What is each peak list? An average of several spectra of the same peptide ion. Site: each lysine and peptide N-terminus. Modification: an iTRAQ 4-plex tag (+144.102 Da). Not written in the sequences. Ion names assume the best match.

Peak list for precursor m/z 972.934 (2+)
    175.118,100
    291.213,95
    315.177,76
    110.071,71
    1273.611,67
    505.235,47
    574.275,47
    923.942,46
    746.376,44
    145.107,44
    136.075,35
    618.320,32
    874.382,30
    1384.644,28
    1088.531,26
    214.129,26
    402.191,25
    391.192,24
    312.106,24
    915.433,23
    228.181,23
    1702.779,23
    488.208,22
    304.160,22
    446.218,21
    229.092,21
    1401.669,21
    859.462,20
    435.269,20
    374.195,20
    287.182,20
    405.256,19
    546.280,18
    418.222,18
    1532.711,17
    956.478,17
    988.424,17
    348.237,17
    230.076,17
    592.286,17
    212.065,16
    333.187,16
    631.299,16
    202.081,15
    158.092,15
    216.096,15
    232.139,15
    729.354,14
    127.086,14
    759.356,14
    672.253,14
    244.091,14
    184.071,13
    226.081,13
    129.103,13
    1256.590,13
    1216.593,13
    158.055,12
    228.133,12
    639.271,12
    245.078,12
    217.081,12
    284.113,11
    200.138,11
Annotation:
175.118,y1
304.160,y2
391.192,y3
505.235,y4
618.320,y5
746.376,y6
859.462,y7
1088.531,y9
1216.593,y10
1273.611,y11
1401.669,y12
1532.711,y13
312.106,b1
672.253,b4
158.092,y1-NH3
488.208,y4-NH3
729.354,y6-NH3
956.478,y8-NH3
1256.590,y11-NH3
1384.644,y12-NH3
315.177,b2-H3PO4
446.218,b3-H3PO4
574.275,b4-H3PO4
631.299,b5-H3PO4
759.356,b6-H3PO4
874.382,b7-H3PO4
988.424,b8-H3PO4
284.113,a1
923.942,precursor-H3PO4^2+
184.071,NS-H2O internal
200.138,NI-CO internal
202.081,NS internal
216.096,QD-CO internal
217.081,SE internal
228.133,NI internal
230.076,DN internal
244.091,QD internal
145.107,intact tag
Peptide call: S(+79.97)TMQGQDNIQINSER (more likely than not, 75%); or ST(+79.97)MQGQDNIQINSER (less likely, 25%)
The fragments leave the site open.

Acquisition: Sample: Plasmodium falciparum. Peptide fragmentation: HCD.